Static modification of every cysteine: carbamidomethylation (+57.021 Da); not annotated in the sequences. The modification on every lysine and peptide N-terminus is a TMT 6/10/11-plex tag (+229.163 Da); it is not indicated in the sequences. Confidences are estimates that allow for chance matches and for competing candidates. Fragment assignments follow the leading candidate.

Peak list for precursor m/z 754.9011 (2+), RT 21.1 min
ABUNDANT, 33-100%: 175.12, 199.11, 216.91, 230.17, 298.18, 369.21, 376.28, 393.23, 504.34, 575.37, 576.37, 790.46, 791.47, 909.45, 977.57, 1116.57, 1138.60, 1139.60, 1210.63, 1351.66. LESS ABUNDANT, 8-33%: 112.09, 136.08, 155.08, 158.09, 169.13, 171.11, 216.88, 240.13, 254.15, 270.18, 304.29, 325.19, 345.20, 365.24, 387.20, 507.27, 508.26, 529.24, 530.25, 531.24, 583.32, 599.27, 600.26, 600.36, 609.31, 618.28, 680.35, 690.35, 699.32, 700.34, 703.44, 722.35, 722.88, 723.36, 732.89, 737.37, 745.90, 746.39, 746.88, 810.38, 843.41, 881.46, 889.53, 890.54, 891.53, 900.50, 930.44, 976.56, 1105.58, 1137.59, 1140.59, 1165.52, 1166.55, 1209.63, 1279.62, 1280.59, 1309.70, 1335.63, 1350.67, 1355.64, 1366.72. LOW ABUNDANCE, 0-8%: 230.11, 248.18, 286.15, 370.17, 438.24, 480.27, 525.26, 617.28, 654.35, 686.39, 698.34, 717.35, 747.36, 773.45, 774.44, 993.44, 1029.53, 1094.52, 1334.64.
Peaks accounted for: y1 +R = 175.12, y5 = 600.36, y8 +NSV = 900.50, y9 +E = 1029.53, y10 +S = 1116.57, b1 +Y = 393.23, b2 +S = 480.27, b3 +E = 609.31, b4 +N = 723.36, b5 +S = 810.38, b6 +V = 909.45, b8 +PV = 1105.58, y1-17 = 158.09, y2-17 = 286.15, y3-17 = 387.20, y5-17 = 583.32, a1 = 365.24, a6 = 881.46, precursor-18(2+) = 745.90, precursor-17(2+) = 746.39, internal-PVT = 298.18, immonium R-17 = 112.09, immonium Y = 136.08, whole tag = 230.17
Peptide candidates:
  YSENSVPVTQR (confidence 0.99)
Elemental formula: C62[13C]4H106N17[15N]O22 | Calculated monoisotopic mass: 1507.7834 Da | Precursor error: +2.8 ppm | Matched intensity: 29% | Backbone bonds with an ion: 8 of 10 | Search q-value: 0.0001 | Protein: RGD1566320 (Predicted) (Smim26, A6K766) | Species: Rattus norvegicus | Stretches of unproven order: P7-V8, T9-Q10

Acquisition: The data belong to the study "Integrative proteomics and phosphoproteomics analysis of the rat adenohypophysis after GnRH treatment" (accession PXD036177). Derived from Rattus norvegicus. Proteolysis: trypsin. MS/MS on Q Exactive HF, fragmentation by HCD.